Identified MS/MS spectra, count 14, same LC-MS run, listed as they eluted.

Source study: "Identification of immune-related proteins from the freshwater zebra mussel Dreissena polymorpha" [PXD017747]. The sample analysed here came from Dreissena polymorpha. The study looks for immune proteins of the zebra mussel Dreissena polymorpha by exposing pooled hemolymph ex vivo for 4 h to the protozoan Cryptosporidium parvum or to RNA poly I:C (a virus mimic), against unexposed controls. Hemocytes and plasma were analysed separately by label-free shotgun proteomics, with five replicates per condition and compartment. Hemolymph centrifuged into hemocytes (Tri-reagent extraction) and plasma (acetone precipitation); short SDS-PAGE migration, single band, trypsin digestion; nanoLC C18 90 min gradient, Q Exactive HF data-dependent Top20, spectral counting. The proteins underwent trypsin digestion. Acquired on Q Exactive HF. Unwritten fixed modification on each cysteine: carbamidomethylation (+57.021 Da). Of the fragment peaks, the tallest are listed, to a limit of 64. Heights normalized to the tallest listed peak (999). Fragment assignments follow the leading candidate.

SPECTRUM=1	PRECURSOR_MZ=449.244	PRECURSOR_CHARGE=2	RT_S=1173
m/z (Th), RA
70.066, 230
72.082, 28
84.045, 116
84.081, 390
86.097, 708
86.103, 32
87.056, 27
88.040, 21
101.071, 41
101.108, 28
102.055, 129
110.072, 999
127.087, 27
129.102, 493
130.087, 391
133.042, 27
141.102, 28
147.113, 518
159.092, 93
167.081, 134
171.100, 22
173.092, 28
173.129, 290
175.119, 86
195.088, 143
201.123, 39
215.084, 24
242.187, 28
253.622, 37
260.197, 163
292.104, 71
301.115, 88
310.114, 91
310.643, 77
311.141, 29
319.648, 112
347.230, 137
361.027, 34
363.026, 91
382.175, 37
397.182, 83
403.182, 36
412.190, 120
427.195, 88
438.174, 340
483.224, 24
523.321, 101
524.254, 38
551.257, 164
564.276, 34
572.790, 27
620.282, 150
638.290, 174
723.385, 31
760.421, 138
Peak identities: 147.11 y1, 260.20 y2, 347.23 y3, 760.42 y7, 195.09 b2, 310.11 b3, 438.17 b4, 551.26 b5, 638.29 b6, 319.65 b6^2, 129.10 y1-18, 130.09 y1-17, 242.19 y2-18, 292.10 b3-18, 620.28 b6-18, 310.64 b6-18^2, 173.13 internal IS-28, 201.12 internal IS, 301.12 internal GDQ, 84.05 imm Q-17, 84.08 imm K-17, 86.10 imm L/I, 88.04 imm D, 101.07 imm Q, 101.11 imm K, 110.07 imm H
Suggested sequence: HGDQISLK
Estimated confidence: 0.99

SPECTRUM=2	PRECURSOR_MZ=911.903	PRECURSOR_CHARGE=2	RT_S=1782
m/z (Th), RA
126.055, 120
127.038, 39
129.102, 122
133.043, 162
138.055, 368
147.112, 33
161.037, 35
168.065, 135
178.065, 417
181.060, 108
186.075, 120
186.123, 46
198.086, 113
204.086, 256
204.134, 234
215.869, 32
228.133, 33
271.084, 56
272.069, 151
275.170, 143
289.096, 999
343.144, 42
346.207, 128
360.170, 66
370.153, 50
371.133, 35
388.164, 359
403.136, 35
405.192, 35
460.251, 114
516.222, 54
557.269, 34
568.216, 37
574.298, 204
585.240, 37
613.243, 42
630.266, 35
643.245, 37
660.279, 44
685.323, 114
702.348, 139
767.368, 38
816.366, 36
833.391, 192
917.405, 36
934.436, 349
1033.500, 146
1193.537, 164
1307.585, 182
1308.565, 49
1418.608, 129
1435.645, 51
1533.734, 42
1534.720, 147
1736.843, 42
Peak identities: 147.11 y1, 204.13 y2, 275.17 y3, 346.21 y4, 460.25 y5, 574.30 y6, 702.35 y7, 833.39 y8, 934.44 y9, 1033.50 y10, 1193.54 y11, 1307.59 y12, 1435.65 y13, 1534.72 y14, 289.10 b2, 388.16 b3, 516.22 b4, 630.27 b5, 129.10 y1-18, 186.12 y2-18, 557.27 y6-17, 685.32 y7-17, 816.37 y8-17, 917.41 y9-17, 1418.61 y13-17, 271.08 b2-18, 272.07 b2-17, 370.15 b3-18, 371.13 b3-17, 613.24 b5-17, 133.04 a1, 360.17 a3, 228.13 internal QV, 403.14 internal QNC
Suggested sequence: CQVQNCVTMQNNAAGK
Estimated confidence: 0.99

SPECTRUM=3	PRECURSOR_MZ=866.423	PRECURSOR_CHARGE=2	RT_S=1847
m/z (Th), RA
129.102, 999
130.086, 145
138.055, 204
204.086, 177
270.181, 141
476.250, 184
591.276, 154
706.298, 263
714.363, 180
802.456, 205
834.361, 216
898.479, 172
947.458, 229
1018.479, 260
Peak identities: 476.25 y4, 591.28 y5, 706.30 y6, 834.36 y7, 947.46 y8, 1018.48 y9, 714.36 b6, 898.48 b8, 129.10 y1-18, 130.09 y1-17
Suggested sequence: KLEEDVAIQDDSNQK
Estimated confidence: 0.90

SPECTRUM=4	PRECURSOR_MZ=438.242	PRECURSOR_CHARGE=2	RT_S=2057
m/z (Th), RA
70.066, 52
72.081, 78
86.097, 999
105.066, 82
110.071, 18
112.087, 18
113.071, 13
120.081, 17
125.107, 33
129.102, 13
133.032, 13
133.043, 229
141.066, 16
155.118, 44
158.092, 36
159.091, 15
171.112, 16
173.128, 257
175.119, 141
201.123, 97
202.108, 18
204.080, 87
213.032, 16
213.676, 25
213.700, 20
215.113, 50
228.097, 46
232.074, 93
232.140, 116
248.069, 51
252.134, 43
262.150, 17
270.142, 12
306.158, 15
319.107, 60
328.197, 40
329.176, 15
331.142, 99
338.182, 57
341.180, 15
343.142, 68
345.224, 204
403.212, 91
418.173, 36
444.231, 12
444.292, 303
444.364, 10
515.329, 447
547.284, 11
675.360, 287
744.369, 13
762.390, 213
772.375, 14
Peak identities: 175.12 y1, 232.14 y2, 345.22 y3, 444.29 y4, 515.33 y5, 675.36 y6, 338.18 y6^2, 762.39 y7, 201.12 b2, 158.09 y1-17, 215.11 y2-17, 328.20 y3-17, 343.14 b3-18, 173.13 a2, 171.11 internal AV, 204.08 internal CA-28, 232.07 internal CA, 248.07 internal SC, 319.11 internal SCA, 331.14 internal CAV, 418.17 internal SCAV, 72.08 imm V, 86.10 imm L/I, 112.09 imm R-17, 133.04 imm C(cam)
Suggested sequence: LSCAVIGR
Estimated confidence: 0.99

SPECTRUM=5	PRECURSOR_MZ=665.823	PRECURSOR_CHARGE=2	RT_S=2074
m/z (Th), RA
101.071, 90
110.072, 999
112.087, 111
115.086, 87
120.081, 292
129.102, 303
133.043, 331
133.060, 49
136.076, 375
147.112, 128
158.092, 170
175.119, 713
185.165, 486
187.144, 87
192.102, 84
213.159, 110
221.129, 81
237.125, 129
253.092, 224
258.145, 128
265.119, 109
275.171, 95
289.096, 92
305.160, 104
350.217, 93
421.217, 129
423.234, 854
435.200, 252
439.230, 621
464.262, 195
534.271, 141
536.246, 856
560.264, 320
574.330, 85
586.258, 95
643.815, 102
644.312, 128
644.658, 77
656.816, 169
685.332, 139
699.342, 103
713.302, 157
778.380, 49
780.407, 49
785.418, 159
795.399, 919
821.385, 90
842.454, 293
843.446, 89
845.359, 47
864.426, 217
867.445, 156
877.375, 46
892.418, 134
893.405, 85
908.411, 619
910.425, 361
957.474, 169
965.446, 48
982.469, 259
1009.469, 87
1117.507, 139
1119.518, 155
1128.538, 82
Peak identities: 175.12 y1, 423.23 y3, 795.40 y7, 910.43 y8, 265.12 b2, 421.22 b3, 536.25 b4, 908.41 b8, 158.09 y1-17, 305.16 y2-17, 778.38 y7-17, 892.42 y8-18, 893.41 y8-17, 237.13 a2, 656.82 p-18^2, 258.15 internal GSL, 112.09 imm R-17, 120.08 imm F, 136.08 imm Y
Suggested sequence: YTRDGSLDTFR
Estimated confidence: 0.99

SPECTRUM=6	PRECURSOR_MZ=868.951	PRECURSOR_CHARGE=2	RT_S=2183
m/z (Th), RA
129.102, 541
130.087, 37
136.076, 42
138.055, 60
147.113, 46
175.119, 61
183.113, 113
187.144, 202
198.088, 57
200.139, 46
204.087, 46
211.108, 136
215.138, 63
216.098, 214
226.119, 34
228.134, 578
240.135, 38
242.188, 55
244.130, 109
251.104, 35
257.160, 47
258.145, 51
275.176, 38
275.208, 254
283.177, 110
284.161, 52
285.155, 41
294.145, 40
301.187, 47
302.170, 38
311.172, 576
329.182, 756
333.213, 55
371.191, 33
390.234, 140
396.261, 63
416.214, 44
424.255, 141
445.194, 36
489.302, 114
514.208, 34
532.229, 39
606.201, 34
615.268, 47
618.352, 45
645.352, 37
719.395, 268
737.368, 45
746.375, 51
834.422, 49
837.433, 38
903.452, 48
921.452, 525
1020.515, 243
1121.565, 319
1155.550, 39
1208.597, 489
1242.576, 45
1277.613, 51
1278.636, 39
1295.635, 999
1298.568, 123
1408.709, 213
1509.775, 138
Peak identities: 147.11 y1, 275.21 y2, 390.23 y3, 489.30 y4, 618.35 y5, 719.40 y6, 834.42 y7, 921.45 y8, 1020.52 y9, 1121.57 y10, 1208.60 y11, 1295.64 y12, 1408.71 y13, 1509.78 y14, 228.13 b2, 329.18 b3, 129.10 y1-18, 130.09 y1-17, 903.45 y8-18, 1277.61 y12-18, 746.38 y14-18^2, 211.11 b2-17, 311.17 b3-18, 424.26 b4-18, 200.14 a2, 301.19 a3, 187.14 internal TL-28, 198.09 internal NT-18, 215.14 internal TL, 216.10 internal NT, 244.13 internal DK, 284.16 internal TLS-18, 302.17 internal TLS, 416.21 internal NTLS, 445.19 internal DTEV
Suggested sequence: LNTLSSTVSDTEVDKK
Estimated confidence: 0.99

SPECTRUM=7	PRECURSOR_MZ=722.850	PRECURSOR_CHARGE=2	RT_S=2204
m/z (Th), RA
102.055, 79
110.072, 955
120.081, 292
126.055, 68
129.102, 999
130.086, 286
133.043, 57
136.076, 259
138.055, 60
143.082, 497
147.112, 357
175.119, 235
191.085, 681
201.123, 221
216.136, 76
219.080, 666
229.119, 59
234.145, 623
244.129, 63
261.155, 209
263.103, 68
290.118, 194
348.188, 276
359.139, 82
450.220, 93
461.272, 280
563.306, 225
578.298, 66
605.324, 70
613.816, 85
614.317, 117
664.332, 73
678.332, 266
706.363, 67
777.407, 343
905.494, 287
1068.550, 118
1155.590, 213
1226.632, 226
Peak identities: 147.11 y1, 234.15 y2, 450.22 y4, 563.31 y5, 678.33 y6, 777.41 y7, 905.49 y8, 1068.55 y9, 1155.59 y10, 578.30 y10^2, 1226.63 y11, 613.82 y11^2, 219.08 b2, 290.12 b3, 129.10 y1-18, 130.09 y1-17, 216.14 y2-18, 359.14 b4-18, 191.09 a2, 201.12 internal IS, 229.12 internal DI, 102.06 imm E, 136.08 imm Y, 614.32 y11^2 isotope
Suggested sequence: SMASYKVDISESK
Estimated confidence: 0.99

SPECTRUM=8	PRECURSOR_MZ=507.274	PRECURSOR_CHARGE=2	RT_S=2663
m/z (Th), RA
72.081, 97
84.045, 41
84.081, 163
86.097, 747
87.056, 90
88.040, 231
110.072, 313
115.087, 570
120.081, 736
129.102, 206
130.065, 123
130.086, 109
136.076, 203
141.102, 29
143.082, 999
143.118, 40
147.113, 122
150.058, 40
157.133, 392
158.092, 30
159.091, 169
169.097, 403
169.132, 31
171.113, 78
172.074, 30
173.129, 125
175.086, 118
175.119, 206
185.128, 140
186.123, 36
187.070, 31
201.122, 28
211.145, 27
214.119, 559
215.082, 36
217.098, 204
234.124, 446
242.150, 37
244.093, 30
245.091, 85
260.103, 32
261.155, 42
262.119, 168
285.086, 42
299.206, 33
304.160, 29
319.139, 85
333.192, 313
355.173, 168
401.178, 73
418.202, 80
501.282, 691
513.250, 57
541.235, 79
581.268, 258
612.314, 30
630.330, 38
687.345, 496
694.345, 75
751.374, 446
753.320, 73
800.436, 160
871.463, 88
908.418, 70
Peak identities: 147.11 y1, 333.19 y2, 501.28 y4, 630.33 y5, 687.35 y6, 800.44 y7, 871.46 y8, 143.08 b2, 214.12 b3, 129.10 y1-18, 130.09 y1-17, 612.31 y5-18, 115.09 a2, 186.12 a3, 141.10 internal PA-28, 143.12 internal LG-28, 157.13 internal AL-28, 169.10 internal PA, 171.11 internal LG, 185.13 internal AL, 187.07 internal GE, 242.15 internal ALG, 84.05 imm E-18, 84.08 imm K-17, 86.10 imm L/I, 159.09 imm W
Suggested sequence: AAALGEPAWK
Estimated confidence: 0.99

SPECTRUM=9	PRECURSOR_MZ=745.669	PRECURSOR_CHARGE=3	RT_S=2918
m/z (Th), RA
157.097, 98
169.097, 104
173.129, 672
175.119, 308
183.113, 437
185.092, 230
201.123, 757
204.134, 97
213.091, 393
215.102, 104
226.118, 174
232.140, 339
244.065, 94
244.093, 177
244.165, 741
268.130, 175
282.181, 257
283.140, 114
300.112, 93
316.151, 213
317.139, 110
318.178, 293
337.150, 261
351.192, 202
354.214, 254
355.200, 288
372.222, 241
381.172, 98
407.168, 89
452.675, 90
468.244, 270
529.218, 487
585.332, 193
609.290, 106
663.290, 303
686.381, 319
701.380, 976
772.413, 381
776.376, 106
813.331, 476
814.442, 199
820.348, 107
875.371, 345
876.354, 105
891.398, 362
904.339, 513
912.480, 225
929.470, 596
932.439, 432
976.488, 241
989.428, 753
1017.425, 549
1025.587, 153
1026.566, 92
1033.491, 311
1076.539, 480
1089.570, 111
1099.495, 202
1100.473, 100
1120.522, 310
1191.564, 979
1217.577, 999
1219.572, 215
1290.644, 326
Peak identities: 204.13 y2, 318.18 y4, 663.29 y8, 776.38 y9, 891.40 y10, 1099.50 y12, 875.37 y17^2, 468.24 b4-18
Suggested sequence: EDKIFNEMEAHDLGCGAGGGK
Estimated confidence: 0.90
Looks chimeric with: CRPDGTGCLPSTCAPCLVGR, 3+, precursor 745.34. Ions: 175.12 y1, 232.14 y2, 317.14 b2, 529.22 b4, 701.38 y6, 772.41 y7, 904.34 b8, 1017.43 b9, 1033.49 y9, 1120.52 y10, 1217.58 y11

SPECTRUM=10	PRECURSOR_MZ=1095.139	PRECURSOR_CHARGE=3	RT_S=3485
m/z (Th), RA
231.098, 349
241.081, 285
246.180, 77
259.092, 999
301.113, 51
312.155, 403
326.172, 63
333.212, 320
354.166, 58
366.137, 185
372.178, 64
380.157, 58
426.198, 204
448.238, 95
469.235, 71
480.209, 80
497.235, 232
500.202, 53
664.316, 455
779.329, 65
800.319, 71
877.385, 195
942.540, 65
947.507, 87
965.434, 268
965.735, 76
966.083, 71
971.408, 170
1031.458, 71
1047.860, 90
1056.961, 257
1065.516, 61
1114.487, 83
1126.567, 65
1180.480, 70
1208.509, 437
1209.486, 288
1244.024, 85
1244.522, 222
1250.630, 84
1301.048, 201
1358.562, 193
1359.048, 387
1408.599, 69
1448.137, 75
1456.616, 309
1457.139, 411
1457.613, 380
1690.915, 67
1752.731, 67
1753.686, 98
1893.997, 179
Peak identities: 246.18 y2, 333.21 y3, 448.24 y4, 664.32 y6, 779.33 y7, 965.43 y9, 1056.96 y18^2, 1114.49 y19^2, 1208.51 y21^2, 1244.02 y22^2, 1301.05 y23^2, 1358.56 y24^2, 1456.62 y26^2, 971.41 y26^3, 259.09 b2, 372.18 b3, 469.24 b4, 241.08 b2-18, 354.17 b3-18, 1244.52 b22-17^2, 231.10 a2, 301.11 internal DNA, 312.16 internal PVD, 426.20 internal PVDN, 497.24 internal PVDNA
Suggested sequence: EEIPVDNAGMDCSIVQCREDSVDSEDSVK
Estimated confidence: 0.99

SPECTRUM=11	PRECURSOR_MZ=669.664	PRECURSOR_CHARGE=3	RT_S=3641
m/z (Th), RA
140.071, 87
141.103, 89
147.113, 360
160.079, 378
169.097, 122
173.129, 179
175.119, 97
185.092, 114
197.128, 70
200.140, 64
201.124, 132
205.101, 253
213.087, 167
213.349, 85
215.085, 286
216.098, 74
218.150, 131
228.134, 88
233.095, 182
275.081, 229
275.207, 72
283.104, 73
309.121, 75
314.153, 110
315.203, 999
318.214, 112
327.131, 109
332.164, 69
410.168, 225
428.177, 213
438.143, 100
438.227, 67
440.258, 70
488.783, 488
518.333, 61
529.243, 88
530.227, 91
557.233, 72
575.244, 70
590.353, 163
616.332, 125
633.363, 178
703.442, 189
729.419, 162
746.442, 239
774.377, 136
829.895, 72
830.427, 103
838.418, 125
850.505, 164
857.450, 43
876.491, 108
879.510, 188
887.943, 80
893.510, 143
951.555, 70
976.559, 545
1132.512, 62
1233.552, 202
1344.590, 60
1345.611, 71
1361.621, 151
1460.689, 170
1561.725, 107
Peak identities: 147.11 y1, 218.15 y2, 315.20 y3, 774.38 y13^2, 838.42 y14^2, 887.94 y15^2, 233.10 b2, 332.16 b3, 200.14 y2-18, 201.12 y2-17, 829.90 y14-17^2, 215.09 b2-18, 314.15 b3-18, 205.10 a2
Suggested sequence: MTVQTCDRPDLIFDPAK
Estimated confidence: 0.90

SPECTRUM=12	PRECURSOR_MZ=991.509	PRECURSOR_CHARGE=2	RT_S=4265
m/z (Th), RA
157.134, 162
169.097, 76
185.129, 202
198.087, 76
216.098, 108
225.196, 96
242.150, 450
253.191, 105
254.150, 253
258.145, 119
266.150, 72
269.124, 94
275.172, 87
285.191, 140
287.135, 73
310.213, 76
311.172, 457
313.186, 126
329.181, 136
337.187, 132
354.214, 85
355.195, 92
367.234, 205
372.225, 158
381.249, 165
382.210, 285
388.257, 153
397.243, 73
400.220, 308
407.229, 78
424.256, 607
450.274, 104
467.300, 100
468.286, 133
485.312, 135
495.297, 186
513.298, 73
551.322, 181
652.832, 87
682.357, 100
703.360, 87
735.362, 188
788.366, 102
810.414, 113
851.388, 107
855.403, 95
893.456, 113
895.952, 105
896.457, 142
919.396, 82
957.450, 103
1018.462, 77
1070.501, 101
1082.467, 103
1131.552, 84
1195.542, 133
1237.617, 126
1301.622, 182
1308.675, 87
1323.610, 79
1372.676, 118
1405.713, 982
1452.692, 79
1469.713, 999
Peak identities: 275.17 y2, 388.26 y3, 551.32 y4, 682.36 y5, 810.41 y6, 957.45 y7, 1301.62 y11, 1372.68 y12, 1469.71 y13, 735.36 y13^2, 185.13 b2, 242.15 b3, 313.19 b4, 400.22 b5, 513.30 b6, 258.15 y2-17, 893.46 y7-64, 1237.62 y11-64, 1405.71 y13-64, 1452.69 y13-17, 703.36 y13-64^2, 382.21 b5-18, 495.30 b6-18, 157.13 a2, 285.19 a4, 372.23 a5, 485.31 a6, 198.09 internal GAS-18, 216.10 internal GAS, 329.18 internal LGAS
Suggested sequence: ALGASLPAGSSLM[Oxidation]QMYLQK
Estimated confidence: 0.99

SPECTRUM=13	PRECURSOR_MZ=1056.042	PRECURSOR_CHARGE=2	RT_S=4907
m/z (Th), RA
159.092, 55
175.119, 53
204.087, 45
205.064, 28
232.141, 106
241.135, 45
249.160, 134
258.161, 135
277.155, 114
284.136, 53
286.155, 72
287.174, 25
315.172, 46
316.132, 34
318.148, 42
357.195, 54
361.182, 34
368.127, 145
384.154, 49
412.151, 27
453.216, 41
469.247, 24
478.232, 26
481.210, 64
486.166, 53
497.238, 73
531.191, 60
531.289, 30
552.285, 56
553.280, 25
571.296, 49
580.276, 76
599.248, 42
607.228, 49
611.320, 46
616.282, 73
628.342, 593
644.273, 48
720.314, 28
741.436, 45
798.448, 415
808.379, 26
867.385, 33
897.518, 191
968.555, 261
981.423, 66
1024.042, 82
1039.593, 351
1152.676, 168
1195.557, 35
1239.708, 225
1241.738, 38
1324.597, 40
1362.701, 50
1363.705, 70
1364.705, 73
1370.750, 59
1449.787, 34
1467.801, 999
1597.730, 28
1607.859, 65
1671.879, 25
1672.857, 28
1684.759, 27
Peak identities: 175.12 y1, 232.14 y2, 361.18 y3, 531.29 y5, 628.34 y6, 798.45 y8, 897.52 y9, 968.56 y10, 1039.59 y11, 1152.68 y12, 1239.71 y13, 1370.75 y14, 1467.80 y15, 277.16 b2, 497.24 b4, 644.27 b5, 611.32 y6-17, 1449.79 y15-18, 1607.86 y17-64, 580.28 b5-64, 249.16 a2, 469.25 a4, 616.28 a5, 1024.04 p-64^2, 205.06 internal GM[Oxidation], 316.13 internal PMS, 368.13 internal YGM[Oxidation], 384.15 internal YYG, 531.19 internal YYGM[Oxidation]
Suggested sequence: LYYGM[Oxidation]PMSLAAVGLPGLEGR
Estimated confidence: 0.99

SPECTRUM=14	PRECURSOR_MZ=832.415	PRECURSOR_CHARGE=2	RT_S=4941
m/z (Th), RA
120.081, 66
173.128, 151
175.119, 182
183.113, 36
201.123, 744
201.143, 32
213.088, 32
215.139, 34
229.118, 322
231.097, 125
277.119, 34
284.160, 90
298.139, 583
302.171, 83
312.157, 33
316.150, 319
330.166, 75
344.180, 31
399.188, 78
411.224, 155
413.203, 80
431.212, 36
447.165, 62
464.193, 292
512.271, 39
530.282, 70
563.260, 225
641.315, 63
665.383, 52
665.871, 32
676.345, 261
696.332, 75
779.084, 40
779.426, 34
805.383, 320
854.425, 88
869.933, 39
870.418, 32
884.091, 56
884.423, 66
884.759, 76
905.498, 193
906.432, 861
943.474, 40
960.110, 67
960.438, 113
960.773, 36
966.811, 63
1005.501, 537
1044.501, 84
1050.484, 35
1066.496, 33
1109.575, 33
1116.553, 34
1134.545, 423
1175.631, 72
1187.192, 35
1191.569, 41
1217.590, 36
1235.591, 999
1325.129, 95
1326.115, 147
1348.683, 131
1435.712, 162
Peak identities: 175.12 y1, 464.19 y3, 563.26 y4, 676.35 y5, 805.38 y6, 906.43 y7, 1005.50 y8, 1134.55 y9, 1235.59 y10, 1348.68 y11, 1435.71 y12, 229.12 b2, 316.15 b3, 530.28 b5, 447.17 y3-17, 1217.59 y10-18, 298.14 b3-18, 411.22 b4-18, 512.27 b5-18, 641.32 b6-18, 201.12 a2, 213.09 internal TE-18, 215.14 internal IT, 231.10 internal TE, 284.16 internal SIT-18, 302.17 internal SIT, 312.16 internal TEV-18, 330.17 internal TEV, 344.18 internal ITE, 431.21 internal SITE
Suggested sequence: DISITEVTELVCER
Estimated confidence: 0.99